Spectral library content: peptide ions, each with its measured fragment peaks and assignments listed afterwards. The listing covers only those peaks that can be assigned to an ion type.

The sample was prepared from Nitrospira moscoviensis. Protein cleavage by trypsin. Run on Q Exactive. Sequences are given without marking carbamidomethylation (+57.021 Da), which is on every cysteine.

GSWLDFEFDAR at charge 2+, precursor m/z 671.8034
(120.0803,0.08) (immonium F)
(145.0603,0.02) (b2+)
(158.0913,0.02) (y1-NH3+)
(159.0908,1.00) (immonium W)
(175.1179,0.12) (y1+)
(229.1276,0.02) (y2-NH3+)
(235.1056,0.02) (int DF-CO)
(246.1546,0.50) (y2+)
(256.1068,0.03) (int SW-H2O)
(263.1013,0.04) (int DF)
(274.1185,0.03) (int SW)
(277.1169,0.02) (int FE)
(313.1275,0.31) (b3-H2O+)
(331.1381,0.08) (b3+)
(344.1557,0.02) (y3-NH3+)
(361.1818,0.04) (y3+)
(392.1425,0.04) (int DFE)
(415.1968,0.02) (int WLD)
(491.2242,0.02) (y4-NH3+)
(508.2488,0.09) (y4+)
(637.2904,0.08) (y5+)
(784.3579,0.23) (y6+)
(899.3841,0.37) (y7+)
(1012.4664,0.17) (y8+)
P(correct): 99%